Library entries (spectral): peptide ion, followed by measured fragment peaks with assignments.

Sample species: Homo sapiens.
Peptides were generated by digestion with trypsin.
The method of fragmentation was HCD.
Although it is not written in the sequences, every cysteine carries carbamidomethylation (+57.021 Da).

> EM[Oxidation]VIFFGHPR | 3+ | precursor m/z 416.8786
110.0717:44.1 = imm. H
119.0492:9.6
120.0812:100.0 = imm. F
123.0441:10.4
129.1024:4.6
130.0654:5.5
136.0760:92.5
147.0441:9.5
147.1128:4.4
157.1336:13.1
159.0918:10.2
165.0549:61.4
167.0815:34.7
173.1290:9.3
175.1197:23.1 = y1
178.0499:4.9
182.0657:4.3
182.0815:95.1
184.9763:4.3
185.1652:33.3
195.0762:49.3
196.0606:13.7
213.1603:12.2
219.1496:29.4
229.1181:9.7
233.1650:13.8
248.1140:8.6
253.1186:12.4
255.1454:9.4 = y2-NH3
259.0750:51.0 = b2-H2O
261.1595:7.6
266.1505:14.0
267.1494:22.3
272.1723:41.6 = y2
276.1580:8.6
296.1513:4.7
298.1655:13.1
304.1772:14.5
307.1643:15.3 = y5++
311.6781:5.1
322.1873:54.0
324.1461:17.8
328.1866:10.5
330.1488:10.8
348.2032:8.3
358.1427:9.7 = b3-H2O
377.1727:5.3
380.6980:16.3 = y6++
395.1831:9.8
409.2304:12.1 = y3
437.2357:8.8 = y7++
466.2570:62.4 = y4
480.2715:13.0
508.2704:26.4
509.2674:12.3
537.2584:8.7
551.3089:10.8
579.3049:59.4
587.3785:35.2
613.3210:65.7 = y5
622.3447:10.3
650.3412:36.6
686.4429:10.5
760.3914:57.9 = y6
Confidence: 0.99

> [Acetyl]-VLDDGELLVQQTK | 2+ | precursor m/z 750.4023
101.0716:13.1 = imm. Q
102.0553:15.3 = imm. E
104.0529:16.7
114.0915:45.1 = a1
120.0808:100.0
121.3594:9.8
129.1021:68.8 = y1-H2O
130.0860:17.0 = y1-NH3
136.0757:61.0
140.2551:8.8
142.0861:36.9 = b1
147.1124:19.9 = y1
155.0655:8.9
160.7684:10.1
173.1281:12.7
175.1195:70.1
183.1127:10.7
187.0718:11.8 = int GE
189.2514:9.6
197.1279:12.8
199.1068:10.2
201.1232:37.2 = int LD-CO
215.1385:10.2
226.1168:11.0
227.1398:10.9
228.1333:14.2 = int VQ
229.1178:57.8 = int LD
248.1609:37.8 = y2
255.1452:11.1
255.1705:48.2 = b2
283.1074:10.6
302.0992:18.8 = int DGE
342.1637:16.0
344.1465:87.5 = int LDD
358.1649:14.1
358.2089:19.2 = y3-H2O
359.1915:45.9 = y3-NH3
376.2185:18.7 = y3
386.2630:9.8
387.1936:18.0
417.1241:36.0 = int DDGE
485.2289:12.1 = b4
486.2655:14.9 = y4-H2O
487.2505:50.9 = y4-NH3
502.2112:19.8
504.2764:70.5 = y4
512.1990:21.2
530.2070:58.5
542.2465:10.6 = b5
603.3483:93.8 = y5
615.3678:11.7
669.3344:13.1
671.2863:45.3 = b6
674.3410:16.5
687.3502:14.5
716.4255:61.3 = y6
731.3391:12.1
829.5084:43.2 = y7
848.4479:13.3
1015.5835:14.0 = y9
1016.5742:16.6
1123.2670:13.9
1220.5289:11.9
1245.6156:18.8 = y11
Confidence: 0.99